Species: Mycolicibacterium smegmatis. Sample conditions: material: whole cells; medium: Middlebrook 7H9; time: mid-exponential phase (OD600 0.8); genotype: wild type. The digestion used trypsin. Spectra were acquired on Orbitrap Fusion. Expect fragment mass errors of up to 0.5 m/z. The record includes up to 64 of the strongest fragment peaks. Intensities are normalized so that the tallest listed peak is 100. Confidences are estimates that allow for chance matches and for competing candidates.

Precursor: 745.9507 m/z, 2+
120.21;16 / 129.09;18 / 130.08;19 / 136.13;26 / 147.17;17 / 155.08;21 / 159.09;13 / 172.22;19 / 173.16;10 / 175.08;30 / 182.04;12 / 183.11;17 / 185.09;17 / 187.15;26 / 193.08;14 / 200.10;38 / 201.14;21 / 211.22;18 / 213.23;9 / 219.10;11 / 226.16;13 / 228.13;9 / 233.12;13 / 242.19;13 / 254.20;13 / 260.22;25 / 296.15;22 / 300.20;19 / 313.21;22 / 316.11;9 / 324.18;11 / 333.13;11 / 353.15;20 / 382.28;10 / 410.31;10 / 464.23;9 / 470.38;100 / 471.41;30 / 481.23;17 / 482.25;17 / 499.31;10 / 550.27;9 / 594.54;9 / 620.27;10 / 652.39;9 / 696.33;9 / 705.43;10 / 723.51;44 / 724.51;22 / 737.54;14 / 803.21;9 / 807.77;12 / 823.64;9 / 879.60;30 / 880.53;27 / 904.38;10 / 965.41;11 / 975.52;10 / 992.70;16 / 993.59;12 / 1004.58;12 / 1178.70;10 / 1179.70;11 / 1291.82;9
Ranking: {"QALGELGVGPVPILK": "near certain, 99%"}
Modified residues: none | Calculated monoisotopic mass: 1489.8868 Da | Bonds covered: 8 of 14 | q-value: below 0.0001
Assigned peaks: 470.38 y4, 723.51 y7, 200.10 b2, 471.41 y4 isotope, 879.60 y9, 260.22 y2, 724.51 y7 isotope, 313.21 b3, 296.15 b3-NH3, 353.15 b4-NH3, 172.22 a2, 130.08 y1-NH3, 129.09 y1-H2O, 183.11 b2-NH3, 147.17 y1, 481.23 b5-H2O, 992.70 y10, 242.19 y2-H2O, 993.59 y10 isotope, 182.04 b2-H2O, 1004.58 b11-NH3, 1178.70 y12, 499.31 b5, 1291.82 y13, 652.39 b7-NH3